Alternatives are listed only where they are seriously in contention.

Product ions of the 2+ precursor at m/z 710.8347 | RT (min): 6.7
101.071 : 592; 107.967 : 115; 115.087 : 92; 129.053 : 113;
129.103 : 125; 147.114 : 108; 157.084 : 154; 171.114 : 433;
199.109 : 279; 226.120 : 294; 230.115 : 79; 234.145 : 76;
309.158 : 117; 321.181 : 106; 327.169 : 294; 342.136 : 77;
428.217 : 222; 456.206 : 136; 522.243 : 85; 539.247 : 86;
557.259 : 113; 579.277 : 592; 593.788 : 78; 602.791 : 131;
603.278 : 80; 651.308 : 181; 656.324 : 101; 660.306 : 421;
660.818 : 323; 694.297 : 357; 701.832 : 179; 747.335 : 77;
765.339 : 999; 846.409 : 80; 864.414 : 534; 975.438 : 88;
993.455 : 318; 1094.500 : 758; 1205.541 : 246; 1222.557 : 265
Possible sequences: {"TPQTEVADGSNSSK": "99%"}
Mods: none; Monoisotopic mass: 1419.6478 Da; Bond coverage: 11 of 13; Organism: Saccharomyces cerevisiae; Neutral mass: 1419.655 Da; Order not fixed by the main ion series: G9-N11
Fragment assignments: 765.339 (y8), 1094.500 (y11), 579.277 (y6), 101.071 (imm Q), 864.414 (y9), 171.114 (a2), 660.306 (y13++), 694.297 (y7), 993.455 (y10), 327.169 (b3), 226.120 (PQ internal), 199.109 (b2), 1222.557 (y12), 1205.541 (y12-NH3), 428.217 (b4), 651.308 (y13-H2O++), 701.832 (precursor-H2O++), 129.103 (y1-H2O), 309.158 (b3-H2O), 557.259 (b5), 147.114 (y1), 321.181 (y3), 656.324 (b6), 975.438 (y10-H2O), 539.247 (b5-H2O), 603.278 (y12-NH3++), 846.409 (y9-H2O), 230.115 (QT internal), 747.335 (y8-H2O), 234.145 (y2)

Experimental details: The biological source of the sample is Saccharomyces cerevisiae. Experimental condition: material: mitochondria; genotype: wild type; method: Orbitrap Exploris 480, DDA positive mode. Proteins were proteolysed with trypsin. Dissociation method: HCD.